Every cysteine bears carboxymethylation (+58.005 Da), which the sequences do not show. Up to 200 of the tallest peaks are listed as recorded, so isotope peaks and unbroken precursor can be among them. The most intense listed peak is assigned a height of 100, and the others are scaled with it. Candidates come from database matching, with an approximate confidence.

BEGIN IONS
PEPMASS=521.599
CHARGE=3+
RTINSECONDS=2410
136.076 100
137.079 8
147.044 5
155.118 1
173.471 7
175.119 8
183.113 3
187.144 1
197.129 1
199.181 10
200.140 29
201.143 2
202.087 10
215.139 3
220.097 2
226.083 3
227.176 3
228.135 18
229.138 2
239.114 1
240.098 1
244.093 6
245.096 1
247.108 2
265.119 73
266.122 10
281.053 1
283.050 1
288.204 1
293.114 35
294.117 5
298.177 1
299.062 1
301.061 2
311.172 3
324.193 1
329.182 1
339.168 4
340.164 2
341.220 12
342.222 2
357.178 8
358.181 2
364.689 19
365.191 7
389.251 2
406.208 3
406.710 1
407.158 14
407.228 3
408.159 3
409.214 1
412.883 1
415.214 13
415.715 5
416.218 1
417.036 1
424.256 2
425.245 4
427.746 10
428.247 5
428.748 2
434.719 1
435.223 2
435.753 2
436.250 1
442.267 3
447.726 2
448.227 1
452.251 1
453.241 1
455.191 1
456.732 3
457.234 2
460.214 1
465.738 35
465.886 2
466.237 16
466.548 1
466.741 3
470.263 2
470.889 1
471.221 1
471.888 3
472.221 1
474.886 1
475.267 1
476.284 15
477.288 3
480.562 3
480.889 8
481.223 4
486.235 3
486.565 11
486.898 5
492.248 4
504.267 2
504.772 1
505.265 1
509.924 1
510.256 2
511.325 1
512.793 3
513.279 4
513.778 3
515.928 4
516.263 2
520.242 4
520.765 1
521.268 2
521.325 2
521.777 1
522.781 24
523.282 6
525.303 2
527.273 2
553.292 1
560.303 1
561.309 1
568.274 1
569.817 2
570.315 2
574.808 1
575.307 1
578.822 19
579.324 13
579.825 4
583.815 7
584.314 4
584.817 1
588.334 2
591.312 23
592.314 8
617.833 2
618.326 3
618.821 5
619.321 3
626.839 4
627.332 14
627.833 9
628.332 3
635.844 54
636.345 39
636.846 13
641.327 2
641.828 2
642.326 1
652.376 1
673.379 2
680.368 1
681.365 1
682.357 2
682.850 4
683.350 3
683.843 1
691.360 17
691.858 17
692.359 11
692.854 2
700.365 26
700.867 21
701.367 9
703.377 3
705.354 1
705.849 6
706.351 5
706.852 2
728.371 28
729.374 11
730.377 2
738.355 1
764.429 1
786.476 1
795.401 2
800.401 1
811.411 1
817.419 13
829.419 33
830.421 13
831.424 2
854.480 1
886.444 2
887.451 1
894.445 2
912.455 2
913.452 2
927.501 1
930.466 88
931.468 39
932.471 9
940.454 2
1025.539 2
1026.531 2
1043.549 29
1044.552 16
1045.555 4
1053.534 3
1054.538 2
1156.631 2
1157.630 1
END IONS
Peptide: YENLITTHDSTIR
Est. probability: 0.99
Formula: C67H107N19O24
Share of listed intensity explained: 80%
Backbone bonds with an ion: 12 of 12
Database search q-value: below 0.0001
Protein's organism: Sus scrofa
Observed mass: 1561.775 Da
Peak annotations:
  175.12 y1
  288.20 y2
  389.25 y3
  476.28 y4
  591.31 y5
  728.37 y6
  364.69 y6^2
  829.42 y7
  415.21 y7^2
  930.47 y8
  465.74 y8^2
  1043.55 y9
  1156.63 y10
  578.82 y10^2
  635.84 y11^2
  700.37 y12^2
  293.11 b2
  407.16 b3
  811.41 y7-H2O
  406.21 y7-H2O^2
  912.46 y8-H2O
  456.73 y8-H2O^2
  1025.54 y9-H2O
  513.28 y9-H2O^2
  569.82 y10-H2O^2
  626.84 y11-H2O^2
  627.33 y11-NH3^2
  691.36 y12-H2O^2
  691.86 y12-NH3^2
  817.42 b7-H2O
  265.12 a2
  515.93 precursor-NH3^3
  187.14 internal IT-CO
  197.13 internal IT-H2O
  199.18 internal LI-CO
  200.14 internal NL-CO
  215.14 internal IT
  226.08 internal EN-H2O
  227.18 internal LI
  228.14 internal NL
  239.11 internal TH
  244.09 internal EN
  339.17 internal ENL-H2O
  340.16 internal TTH
  341.22 internal NLI
  357.18 internal ENL
  442.27 internal NLIT
  455.19 internal TTHD
  470.26 internal ENLI
  136.08 imm Y
  137.08 imm Y+i
  201.14 internal NL-CO+i
  229.14 internal NL+i
  245.10 internal EN+i
  266.12 a2+i
  294.12 b2+i
  342.22 internal NLI+i
  358.18 internal ENL+i
  365.19 y6^2+i
  406.71 y7-H2O^2+i
  408.16 b3+i
  415.72 y7^2+i
  416.22 y7^2+2i
  457.23 y8-H2O^2+i
  466.24 y8^2+i
  466.74 y8^2+2i
  477.29 y4+i
  513.78 y9-H2O^2+i
  516.26 precursor-NH3^3+i
  570.32 y10-H2O^2+i
  579.32 y10^2+i
  579.83 y10^2+2i
  592.31 y5+i
  627.83 y11-NH3^2+i
  628.33 y11-NH3^2+2i
  636.35 y11^2+i
  636.85 y11^2+2i
  692.36 y12-NH3^2+i
  692.85 y12-NH3^2+2i
  700.87 y12^2+i
  701.37 y12^2+2i
  729.37 y6+i
  730.38 y6+2i
  830.42 y7+i
  831.42 y7+2i
  913.45 y8-H2O+i
  931.47 y8+i
  932.47 y8+2i
  1044.55 y9+i
  1045.56 y9+2i
  1157.63 y10+i

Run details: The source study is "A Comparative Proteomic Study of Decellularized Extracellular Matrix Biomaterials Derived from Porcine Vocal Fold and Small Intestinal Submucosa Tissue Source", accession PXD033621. This one is from Sus scrofa. Conditions of this sample: material: vocal fold; treatment: decellularized. Digestion was done with trypsin. The measurements were made on Orbitrap Fusion.